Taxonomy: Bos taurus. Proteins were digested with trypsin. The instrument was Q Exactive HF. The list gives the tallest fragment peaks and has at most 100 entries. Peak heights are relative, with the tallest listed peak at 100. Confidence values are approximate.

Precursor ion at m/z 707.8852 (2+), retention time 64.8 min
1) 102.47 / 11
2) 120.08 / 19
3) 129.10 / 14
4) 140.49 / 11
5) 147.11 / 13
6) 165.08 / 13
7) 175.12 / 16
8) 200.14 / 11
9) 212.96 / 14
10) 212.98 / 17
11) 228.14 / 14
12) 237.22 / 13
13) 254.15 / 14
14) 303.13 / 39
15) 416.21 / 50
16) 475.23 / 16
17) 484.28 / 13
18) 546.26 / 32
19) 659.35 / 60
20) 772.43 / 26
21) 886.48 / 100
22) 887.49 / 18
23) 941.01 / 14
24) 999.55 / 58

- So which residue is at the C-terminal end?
  R, that is, arginine.

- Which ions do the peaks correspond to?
  175.12 y1 +R, 475.23 y4 +ENG, 546.26 y5 +A, 659.35 y6 +L, 772.43 y7 +L, 886.48 y8 +N, 999.55 y9 +I, 303.13 b3 +TSN, 416.21 b4 +L, 200.14 internal NL-28, 228.14 internal NL

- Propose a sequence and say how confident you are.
  TSNLINLLAENGR
Assignment confidence: 0.99

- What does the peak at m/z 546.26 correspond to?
  The m/z 546.26 peak is y5, meaning the last 5 residues (AENGR), charge 1+.

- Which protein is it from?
  ATP synthase peripheral stalk subunit OSCP, mitochondrial (ATP5PO, P13621), residues 105 to 117; the same sequence is also encoded elsewhere (other genes: 1).

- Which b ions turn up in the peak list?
  b3 and b4.

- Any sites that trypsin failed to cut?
  Missed sites: 0.